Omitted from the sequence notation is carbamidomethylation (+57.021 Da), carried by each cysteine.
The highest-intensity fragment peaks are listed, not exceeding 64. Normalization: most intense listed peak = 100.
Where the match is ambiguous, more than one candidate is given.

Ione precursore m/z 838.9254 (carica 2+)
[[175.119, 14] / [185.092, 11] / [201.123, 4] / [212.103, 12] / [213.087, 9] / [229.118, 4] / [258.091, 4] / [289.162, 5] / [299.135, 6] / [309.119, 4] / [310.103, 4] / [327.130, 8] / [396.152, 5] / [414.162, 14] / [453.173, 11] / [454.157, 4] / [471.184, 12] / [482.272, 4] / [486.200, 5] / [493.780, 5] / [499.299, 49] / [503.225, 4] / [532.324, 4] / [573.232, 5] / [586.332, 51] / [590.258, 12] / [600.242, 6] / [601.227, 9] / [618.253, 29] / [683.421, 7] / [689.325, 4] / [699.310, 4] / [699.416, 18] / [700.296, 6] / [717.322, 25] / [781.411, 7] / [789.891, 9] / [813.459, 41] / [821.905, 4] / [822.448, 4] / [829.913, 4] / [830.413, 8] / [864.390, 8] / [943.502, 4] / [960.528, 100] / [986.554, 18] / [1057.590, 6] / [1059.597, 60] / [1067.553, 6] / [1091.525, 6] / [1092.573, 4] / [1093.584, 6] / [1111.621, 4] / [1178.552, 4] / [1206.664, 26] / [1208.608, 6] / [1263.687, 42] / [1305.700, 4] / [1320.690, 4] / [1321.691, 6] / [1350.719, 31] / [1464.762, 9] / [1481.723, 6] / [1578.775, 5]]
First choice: DPNSGFVFNLSPLNR
Estimated confidence: 0.99
Explained intensity: 85%
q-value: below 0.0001
Precursor neutral mass: 1675.836 Da
Order not fixed by the main ion series: P12-L13
Peak annotations: 175.12: y1 | 185.09: a2 | 201.12: internal LS | 212.10: internal PN | 213.09: b2 | 289.16: y2 | 299.14: a3 | 309.12: b3-H2O | 310.10: b3-NH3 | 327.13: b3 | 396.15: b4-H2O | 414.16: b4 | 453.17: b5-H2O | 454.16: b5-NH3 | 471.18: b5 | 482.27: y4-NH3 | 499.30: y4 | 503.23: internal PNSGF | 586.33: y5 | 590.26: a6 | 600.24: b6-H2O | 601.23: b6-NH3 | 618.25: b6 | 689.33: a7 | 699.31: b7-H2O | 699.42: y6 | 700.30: b7-NH3 | 717.32: b7 | 781.41: y14(2+) | 813.46: y7 | 829.91: precursor-H2O(2+) | 830.41: precursor-NH3(2+) | 864.39: b8 | 943.50: y8-NH3 | 960.53: y8 | 1059.60: y9 | 1091.53: b10 | 1178.55: b11 | 1206.66: y10 | 1263.69: y11 | 1350.72: y12 | 1464.76: y13
Probable second peptide in the scan: VETGVLKPGMVVTFAPVNVTTEVK, 3+, precursor 839.14. Ions: 229.12: b2 | 986.55: y9 | 1057.59: y10 | 1111.62: b11 | 1305.70: y12

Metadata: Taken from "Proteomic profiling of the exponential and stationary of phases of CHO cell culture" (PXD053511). The sample is from Cricetulus griseus. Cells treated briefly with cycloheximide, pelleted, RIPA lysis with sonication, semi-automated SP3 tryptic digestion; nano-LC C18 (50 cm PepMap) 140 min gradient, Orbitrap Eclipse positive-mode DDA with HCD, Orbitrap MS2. Sample details: strain: CHO-K1GS (non-antibody producing); material: cell pellet; medium: CD FortiCHO with 4 mM L-glutamine; treatment: cycloheximide before harvest; dose: 100 µg/ml for 5 min; time: 96 h (exponential phase). The peptides come from proteins digested with trypsin. The instrument in this experiment was Orbitrap Eclipse; ions were fragmented by HCD.